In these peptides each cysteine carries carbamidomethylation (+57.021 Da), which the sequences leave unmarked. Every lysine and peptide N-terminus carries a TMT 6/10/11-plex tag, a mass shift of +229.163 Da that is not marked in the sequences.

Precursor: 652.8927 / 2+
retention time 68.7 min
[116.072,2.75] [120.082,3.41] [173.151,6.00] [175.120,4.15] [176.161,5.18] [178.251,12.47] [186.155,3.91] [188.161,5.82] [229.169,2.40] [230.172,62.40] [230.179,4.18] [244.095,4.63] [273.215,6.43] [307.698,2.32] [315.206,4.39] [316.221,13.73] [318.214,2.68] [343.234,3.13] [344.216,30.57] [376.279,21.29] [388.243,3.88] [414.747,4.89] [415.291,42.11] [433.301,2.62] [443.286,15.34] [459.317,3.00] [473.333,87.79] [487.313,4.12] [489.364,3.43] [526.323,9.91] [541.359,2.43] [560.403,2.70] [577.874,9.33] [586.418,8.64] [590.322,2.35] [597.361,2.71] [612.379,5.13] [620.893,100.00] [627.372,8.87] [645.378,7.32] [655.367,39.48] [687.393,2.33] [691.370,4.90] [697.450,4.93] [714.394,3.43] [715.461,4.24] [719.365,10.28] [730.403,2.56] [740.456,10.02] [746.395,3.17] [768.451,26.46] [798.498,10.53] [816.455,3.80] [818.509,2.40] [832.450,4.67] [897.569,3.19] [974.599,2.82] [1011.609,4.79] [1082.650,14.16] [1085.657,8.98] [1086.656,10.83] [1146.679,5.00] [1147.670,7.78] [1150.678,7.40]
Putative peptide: NVM(+15.99)Q(+0.98)IPK (0.99)
Mods: oxidation on M3 and deamidation on Q4
Molecular formula: C52[13C]8H103N11[15N]2O16S
Mass error: +10.2 ppm
Bonds covered: 6 of 6
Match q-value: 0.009
From protein: Large ribosomal subunit protein uL5 (rplE, B8G1X8)
Residues: 24-30
Observed mass: 1303.771 Da
Residues the ladder does not order: none
Labelled peaks: 376.279 y(1); 473.333 y(2); 586.418 y(3); 715.461 y(4); 344.216 b(1); 443.286 b(2); 590.322 b(3); 719.365 b(4); 832.450 b(5); 697.450 y(4)-H2O; 798.498 y(5)-CH4SO; 897.569 y(6)-CH4SO; 526.323 b(3)-CH4SO; 655.367 b(4)-CH4SO; 768.451 b(5)-CH4SO; 316.221 a(1); 415.291 a(2); 691.370 a(4); 620.893 prec-CH4SO^2; 230.172 tag ion

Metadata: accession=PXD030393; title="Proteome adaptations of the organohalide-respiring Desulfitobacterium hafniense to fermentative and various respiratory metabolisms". The sample analysed here came from Desulfitobacterium hafniense DCB-2. The sample: strain: DCB-2; material: cells; extract: OFF-Gel peptide fraction; fraction: 06. Proteins were cut into peptides with trypsin. Fragmentation was carried out by HCD, with Orbitrap Fusion Lumos as the instrument.